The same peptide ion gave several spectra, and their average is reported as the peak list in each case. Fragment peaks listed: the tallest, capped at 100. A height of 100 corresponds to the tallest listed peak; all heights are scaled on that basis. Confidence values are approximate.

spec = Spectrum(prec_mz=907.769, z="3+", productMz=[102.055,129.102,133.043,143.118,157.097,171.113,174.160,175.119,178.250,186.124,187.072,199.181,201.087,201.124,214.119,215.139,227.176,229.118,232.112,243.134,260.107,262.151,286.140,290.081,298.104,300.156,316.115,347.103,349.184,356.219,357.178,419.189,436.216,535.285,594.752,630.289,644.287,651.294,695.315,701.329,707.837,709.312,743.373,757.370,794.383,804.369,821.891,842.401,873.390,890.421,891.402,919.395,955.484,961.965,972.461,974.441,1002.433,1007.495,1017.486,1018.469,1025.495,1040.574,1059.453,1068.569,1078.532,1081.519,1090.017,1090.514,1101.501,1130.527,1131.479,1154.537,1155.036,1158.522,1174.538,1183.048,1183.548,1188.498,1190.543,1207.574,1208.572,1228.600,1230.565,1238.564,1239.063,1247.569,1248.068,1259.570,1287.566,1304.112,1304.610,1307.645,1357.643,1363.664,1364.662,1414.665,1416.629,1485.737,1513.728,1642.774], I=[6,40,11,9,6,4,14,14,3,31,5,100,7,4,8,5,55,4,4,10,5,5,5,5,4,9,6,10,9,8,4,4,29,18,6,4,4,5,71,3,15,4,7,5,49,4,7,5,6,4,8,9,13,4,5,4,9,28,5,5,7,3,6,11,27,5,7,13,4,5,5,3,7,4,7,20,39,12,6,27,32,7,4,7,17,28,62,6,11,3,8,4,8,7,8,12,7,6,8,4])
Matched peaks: E immonium at 102.055, C(cam) immonium at 133.043, a2 at 199.181, int(GVG) at 214.119, b2 at 227.176, int(EGV) at 286.140, int(EGE-H2O) at 298.104, int(LEG) at 300.156, int(EGE) at 316.115, int(C[Carbamidomethyl]EG) at 347.103, b3 at 356.219, b12^2 at 707.837, b13^2 at 757.370, b8 at 955.484, y18^2 at 961.965, y19-NH3^2 at 1017.486, a9 at 1040.574, b9 at 1068.569, y20-H2O^2 at 1081.519, y20^2 at 1090.514, y21^2 at 1155.036, y22-H2O^2 at 1174.538, y22^2 at 1183.548, y12 at 1208.572, b10 at 1228.600, y23-H2O^2 at 1239.063, y23^2 at 1248.068, y24^2 at 1304.610, y13 at 1307.645, b11 at 1357.643, y14 at 1364.662, b12 at 1414.665, a13 at 1485.737, b13 at 1513.728
ID: LLEGEEQRLC[Carbamidomethyl]EGVGSVNVC[Carbamidomethyl]VSSSRG
Match probability: 99%
PTMs: carbamidomethylation on C10 and carbamidomethylation on C19 | Elemental formula: C109H185N35O42S2 | Intensity explained: 43% | Protein match: Keratin, type II cuticular Hb6 (KRT86, O43790) | Residues: 409-433 | Protein's organism: Homo sapiens | Stretches of unproven order: E6-Q7, G14-G25

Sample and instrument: The origin of the sample is Homo sapiens. Acquired with HCD fragmentation.